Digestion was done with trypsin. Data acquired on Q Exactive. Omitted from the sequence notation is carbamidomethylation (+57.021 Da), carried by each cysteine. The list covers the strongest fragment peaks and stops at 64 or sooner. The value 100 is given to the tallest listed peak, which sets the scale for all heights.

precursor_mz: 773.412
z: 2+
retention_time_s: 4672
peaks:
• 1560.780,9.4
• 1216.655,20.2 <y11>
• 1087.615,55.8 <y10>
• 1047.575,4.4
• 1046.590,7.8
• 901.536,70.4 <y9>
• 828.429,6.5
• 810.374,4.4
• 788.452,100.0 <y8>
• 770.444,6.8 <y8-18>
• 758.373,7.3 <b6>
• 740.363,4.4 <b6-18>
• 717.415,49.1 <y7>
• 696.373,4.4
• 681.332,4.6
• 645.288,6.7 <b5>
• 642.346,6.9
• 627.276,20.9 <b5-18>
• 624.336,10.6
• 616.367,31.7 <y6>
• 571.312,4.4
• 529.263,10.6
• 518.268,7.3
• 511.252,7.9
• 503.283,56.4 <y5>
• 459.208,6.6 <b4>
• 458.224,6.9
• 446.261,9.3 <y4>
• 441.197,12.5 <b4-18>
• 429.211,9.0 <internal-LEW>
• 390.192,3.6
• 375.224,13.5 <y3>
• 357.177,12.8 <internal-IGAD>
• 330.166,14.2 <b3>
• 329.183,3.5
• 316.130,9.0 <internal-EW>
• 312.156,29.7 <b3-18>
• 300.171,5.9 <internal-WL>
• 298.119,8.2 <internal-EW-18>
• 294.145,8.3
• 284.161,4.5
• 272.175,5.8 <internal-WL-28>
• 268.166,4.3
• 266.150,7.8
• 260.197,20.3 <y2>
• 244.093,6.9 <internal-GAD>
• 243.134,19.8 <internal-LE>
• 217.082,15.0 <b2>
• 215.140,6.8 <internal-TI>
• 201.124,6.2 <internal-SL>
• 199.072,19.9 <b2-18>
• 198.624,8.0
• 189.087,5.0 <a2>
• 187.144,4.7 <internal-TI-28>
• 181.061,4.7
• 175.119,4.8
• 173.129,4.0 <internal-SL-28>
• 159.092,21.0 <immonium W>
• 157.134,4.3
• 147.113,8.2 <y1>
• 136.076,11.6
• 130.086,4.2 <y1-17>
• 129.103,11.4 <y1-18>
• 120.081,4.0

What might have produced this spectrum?
  ESLEWLATIGADLK [very strong, 99%]

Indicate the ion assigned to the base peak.
The ion y8 gives the peak at m/z 788.452; it corresponds to the last 8 residues (ATIGADLK), charge 1+.

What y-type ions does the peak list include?
y1, y2, y3, y4, y5, y6, y7, y8, y9, y10 and y11.

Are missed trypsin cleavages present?
The peptide contains none.

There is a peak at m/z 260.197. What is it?
The signal at m/z 260.197 corresponds to y2, namely the last 2 residues (LK), charge 1+.